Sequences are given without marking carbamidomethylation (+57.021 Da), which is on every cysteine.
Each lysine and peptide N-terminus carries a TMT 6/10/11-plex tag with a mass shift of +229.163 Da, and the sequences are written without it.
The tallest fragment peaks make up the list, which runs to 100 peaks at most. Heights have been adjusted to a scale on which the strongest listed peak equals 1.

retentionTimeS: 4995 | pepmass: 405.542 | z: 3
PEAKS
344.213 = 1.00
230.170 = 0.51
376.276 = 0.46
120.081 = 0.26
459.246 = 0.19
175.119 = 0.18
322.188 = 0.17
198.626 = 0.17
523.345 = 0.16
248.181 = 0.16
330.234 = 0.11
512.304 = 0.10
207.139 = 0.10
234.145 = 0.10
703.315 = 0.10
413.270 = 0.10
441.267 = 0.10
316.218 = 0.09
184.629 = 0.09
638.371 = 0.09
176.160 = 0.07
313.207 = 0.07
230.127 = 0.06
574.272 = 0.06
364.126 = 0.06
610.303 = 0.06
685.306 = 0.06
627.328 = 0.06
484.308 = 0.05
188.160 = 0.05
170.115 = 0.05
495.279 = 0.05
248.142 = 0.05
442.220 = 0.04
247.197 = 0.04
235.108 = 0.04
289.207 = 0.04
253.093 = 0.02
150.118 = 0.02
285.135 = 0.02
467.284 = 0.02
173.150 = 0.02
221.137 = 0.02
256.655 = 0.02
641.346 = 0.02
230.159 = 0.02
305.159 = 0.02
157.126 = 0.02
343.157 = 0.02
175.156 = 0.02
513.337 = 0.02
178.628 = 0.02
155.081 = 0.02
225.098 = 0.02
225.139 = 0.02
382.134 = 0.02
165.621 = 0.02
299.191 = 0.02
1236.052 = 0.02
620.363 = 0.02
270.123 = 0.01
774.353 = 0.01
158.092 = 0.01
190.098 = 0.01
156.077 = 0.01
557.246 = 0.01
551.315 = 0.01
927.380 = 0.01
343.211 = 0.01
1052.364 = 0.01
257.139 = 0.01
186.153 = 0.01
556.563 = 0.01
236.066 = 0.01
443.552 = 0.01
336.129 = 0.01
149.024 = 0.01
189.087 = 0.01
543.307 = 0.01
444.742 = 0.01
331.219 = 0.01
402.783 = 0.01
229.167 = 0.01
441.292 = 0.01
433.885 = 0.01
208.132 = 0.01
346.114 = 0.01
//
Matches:
1. NPAEDHFR, 99%
Formula: C50[13C]4H80N15[15N]O16
Intensity explained: 57%
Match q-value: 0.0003
Precursor neutral mass: 1213.604 Da
Residues the ladder does not order: none
Peak assignments: 120.081 = immonium F; 158.092 = y1-NH3; 175.119 = y1; 225.098 = int DH-CO; 230.127 = y3++; 230.170 = whole tag; 253.093 = int DH; 257.139 = int HF-CO; 285.135 = int HF; 305.159 = y2-NH3; 316.218 = a1; 322.188 = y2; 343.157 = y5-H2O++; 344.213 = b1; 364.126 = int EDH-H2O; 382.134 = int EDH; 413.270 = a2; 441.267 = b2; 442.220 = y3-NH3; 459.246 = y3; 484.308 = a3; 495.279 = b3-NH3; 512.304 = b3; 557.246 = y4-NH3; 574.272 = y4; 641.346 = b4; 685.306 = y5-H2O; 703.315 = y5; 774.353 = y6

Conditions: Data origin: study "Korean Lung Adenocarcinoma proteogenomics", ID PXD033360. Sample species: Homo sapiens. Sample conditions: material: lung tissue; clinical group: never-smoker lung adenocarcinoma without EGFR or ALK alteration; extract: tryptic peptides, high-pH reversed-phase fraction, global proteome; fraction: 20. Enzyme used for proteolysis: trypsin. MS instrument: Q Exactive | fragmentation: HCD.